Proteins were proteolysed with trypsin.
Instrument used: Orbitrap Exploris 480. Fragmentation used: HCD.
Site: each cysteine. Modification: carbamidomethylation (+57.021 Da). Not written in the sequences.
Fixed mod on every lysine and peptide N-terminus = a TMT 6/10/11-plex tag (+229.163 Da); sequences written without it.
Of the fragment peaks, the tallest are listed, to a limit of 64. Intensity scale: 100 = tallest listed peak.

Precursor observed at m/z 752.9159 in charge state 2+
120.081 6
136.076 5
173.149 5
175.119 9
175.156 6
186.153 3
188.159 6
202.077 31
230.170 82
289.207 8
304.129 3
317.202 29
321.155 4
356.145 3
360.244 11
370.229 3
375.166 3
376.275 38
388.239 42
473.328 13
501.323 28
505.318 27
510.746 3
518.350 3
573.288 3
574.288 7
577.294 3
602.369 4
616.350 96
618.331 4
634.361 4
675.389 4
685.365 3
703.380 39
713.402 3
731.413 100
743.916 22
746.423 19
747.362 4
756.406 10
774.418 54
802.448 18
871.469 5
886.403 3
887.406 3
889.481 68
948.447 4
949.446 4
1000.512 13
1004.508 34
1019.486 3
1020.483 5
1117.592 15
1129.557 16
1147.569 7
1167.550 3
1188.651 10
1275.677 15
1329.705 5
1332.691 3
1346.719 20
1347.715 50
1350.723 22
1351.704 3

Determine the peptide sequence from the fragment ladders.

From precursor m/z 752.9159 and charge 2+, the neutral mass comes to 1503.817 Da.

The y series goes from the C-terminus, and its starting value is water plus a proton (19.018):
y1 376.275: +357.257 = K(+229.16)
y2 505.318: +129.043 = E
y3 634.361: +129.043 = E
y4 731.413: +97.052 = P
y5 802.448: +71.035 = A
y6 889.481: +87.033 = S
y7 1004.508: +115.027 = D
y8 1117.592: +113.084 = L/I
Remainder from the last y ion to MH+: 387.23 = a gap that could be A + S, or G + T, after taking off the terminal +229.16

b series, N-terminal end first, starting from the mass of a proton (1.007):
b1 317.202: +316.195 = S with the terminal +229.16
b2 388.239: +71.037 = A
b3 501.323: +113.084 = L/I
b4 616.350: +115.027 = D
b5 703.380: +87.030 = S
b6 774.418: +71.038 = A
b7 871.469: +97.051 = P
b8 1000.512: +129.043 = E
b9 1129.557: +129.045 = E
Gap between the last b ion and the whole peptide (MH+, less water): 357.26 = K(+229.16)

So the match is SAIDSAPEEK, and its mass works out to 1503.819 Da. The ladders do not distinguish L from I.

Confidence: confident, 99%
Labelled peaks: {"731.413": "y(4)", "616.350": "b(4)", "230.170": "cleaved tag", "889.481": "y(6)", "774.418": "b(6)", "388.239": "b(2)", "703.380": "b(5)", "376.275": "y(1)", "1004.508": "y(7)", "317.202": "b(1)", "501.323": "b(3)", "505.318": "y(2)", "743.916": "parent-H2O^2", "746.423": "a(6)", "802.448": "y(5)", "1129.557": "b(9)", "1117.592": "y(8)", "1000.512": "b(8)", "473.328": "a(3)", "360.244": "a(2)", "756.406": "b(6)-H2O", "289.207": "a(1)", "871.469": "b(7)", "634.361": "y(3)", "675.389": "a(5)", "685.365": "b(5)-H2O", "370.229": "b(2)-H2O", "356.145": "int. PEE", "713.402": "y(4)-H2O"}